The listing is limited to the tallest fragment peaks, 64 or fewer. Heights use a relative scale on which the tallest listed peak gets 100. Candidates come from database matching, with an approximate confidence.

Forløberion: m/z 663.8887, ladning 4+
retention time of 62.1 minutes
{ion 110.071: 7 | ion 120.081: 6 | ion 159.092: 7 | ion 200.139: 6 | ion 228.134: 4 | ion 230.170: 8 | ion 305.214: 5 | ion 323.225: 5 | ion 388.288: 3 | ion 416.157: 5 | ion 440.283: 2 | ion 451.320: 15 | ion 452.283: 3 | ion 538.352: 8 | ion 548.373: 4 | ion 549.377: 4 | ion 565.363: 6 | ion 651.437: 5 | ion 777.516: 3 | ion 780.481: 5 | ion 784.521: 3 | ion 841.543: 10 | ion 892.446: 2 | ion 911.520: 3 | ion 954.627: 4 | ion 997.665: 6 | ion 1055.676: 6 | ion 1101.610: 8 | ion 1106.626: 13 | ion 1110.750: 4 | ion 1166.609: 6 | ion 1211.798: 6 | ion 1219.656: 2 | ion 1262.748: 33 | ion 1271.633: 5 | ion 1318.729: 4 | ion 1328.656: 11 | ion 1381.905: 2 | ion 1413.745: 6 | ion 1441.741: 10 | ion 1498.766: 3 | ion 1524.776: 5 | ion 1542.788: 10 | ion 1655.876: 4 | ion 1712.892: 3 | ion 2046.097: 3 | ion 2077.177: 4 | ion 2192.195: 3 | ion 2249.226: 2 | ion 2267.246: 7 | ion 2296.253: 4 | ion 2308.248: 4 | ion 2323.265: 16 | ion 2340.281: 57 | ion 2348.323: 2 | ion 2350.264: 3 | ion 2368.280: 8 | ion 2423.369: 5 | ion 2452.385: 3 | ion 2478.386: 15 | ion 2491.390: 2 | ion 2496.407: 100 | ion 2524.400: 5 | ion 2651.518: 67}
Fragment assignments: {"imm(F)": 120.08, "whole tag": 305.21, "y1": 451.32, "b5-17": 892.45, "y4": 997.67, "b15^2": 1101.61, "y5": 1110.75, "y6": 1211.80, "b8": 1271.63, "b9": 1328.66, "y8": 1381.91, "a10": 1413.75, "b10": 1441.74, "b11-18": 1524.78, "b11": 1542.79, "b12": 1655.88, "b13": 1712.89}
Candidates:
1. [+304.2071]-DREGFFTNGLTLGGK[+304.2071]K[+304.2071] [99%]
Mods: a TMTpro tag on the N-terminus, a TMTpro tag on K15 and a TMTpro tag on K16
Elemental formula: C101[13C]21H197N25[15N]6O33
Mass error: +1.5 ppm
Matched intensity: 18%
Cleavages seen: 7 of 15
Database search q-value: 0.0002
Protein match: Profilin-2 (Pfn2, Q9EPC6)
Species: Rattus norvegicus
Residues whose order the peaks leave open: D1-N8, G14-K15

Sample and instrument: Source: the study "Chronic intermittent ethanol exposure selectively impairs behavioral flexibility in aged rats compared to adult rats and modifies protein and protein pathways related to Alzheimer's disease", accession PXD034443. The sample was sourced from Rattus norvegicus. Digestion enzyme: trypsin. Spectra were acquired on Q Exactive HF.